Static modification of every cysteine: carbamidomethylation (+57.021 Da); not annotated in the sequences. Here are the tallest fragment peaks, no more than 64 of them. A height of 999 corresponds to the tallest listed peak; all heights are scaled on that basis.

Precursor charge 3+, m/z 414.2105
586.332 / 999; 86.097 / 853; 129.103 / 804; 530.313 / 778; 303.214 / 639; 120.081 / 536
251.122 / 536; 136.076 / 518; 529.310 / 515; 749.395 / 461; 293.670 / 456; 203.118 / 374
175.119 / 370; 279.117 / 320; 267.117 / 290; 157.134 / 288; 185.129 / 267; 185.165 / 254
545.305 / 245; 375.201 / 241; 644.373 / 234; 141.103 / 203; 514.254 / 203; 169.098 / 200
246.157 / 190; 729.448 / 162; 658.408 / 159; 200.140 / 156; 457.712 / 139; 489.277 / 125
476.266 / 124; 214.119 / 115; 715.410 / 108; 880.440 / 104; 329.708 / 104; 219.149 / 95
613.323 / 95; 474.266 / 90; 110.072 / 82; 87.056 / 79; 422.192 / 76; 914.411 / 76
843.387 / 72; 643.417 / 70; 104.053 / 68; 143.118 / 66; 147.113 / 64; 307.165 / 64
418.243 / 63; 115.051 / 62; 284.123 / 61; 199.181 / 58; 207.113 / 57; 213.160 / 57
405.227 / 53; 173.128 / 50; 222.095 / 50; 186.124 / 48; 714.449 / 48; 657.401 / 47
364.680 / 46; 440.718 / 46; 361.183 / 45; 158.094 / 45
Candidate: GGVFMYPADKR
Assignment confidence: 99%
Other contenders: none in contention
Mods: none
Elemental formula: C56H85N15O15S
Theoretical neutral mass: 1239.6070 Da
Precursor error: +2.1 ppm
Explained intensity: 38%
Order not shown by the fragments: none
Annotated peaks: 87.056 a2; 104.053 Imm-M; 115.051 b2; 120.081 Imm-F; 136.076 Imm-Y; 158.094 y1-17; 175.119 y1; 186.124 a3; 214.119 b3; 284.123 int(PAD); 293.670 y5^2; 303.214 y2; 361.183 b4; 375.201 y6^2; 418.243 y3; 440.718 y7^2; 489.277 y4; 514.254 y8^2; 586.332 y5; 749.395 y6; 880.440 y7

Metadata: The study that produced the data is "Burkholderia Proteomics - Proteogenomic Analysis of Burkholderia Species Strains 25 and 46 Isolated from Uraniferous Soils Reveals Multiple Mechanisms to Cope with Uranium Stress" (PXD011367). Sample organism: Burkholderia sp. H5.7(2011). Experimental condition: strain: SRS-46; genome: SAMN08567954; material: cells; treatment: untreated (no uranium); dose: 0 µM uranium; time: 1 day; medium: 4 M medium with 0.04% yeast extract. The proteins were cleaved with trypsin. Tandem mass spectra were obtained on Q Exactive.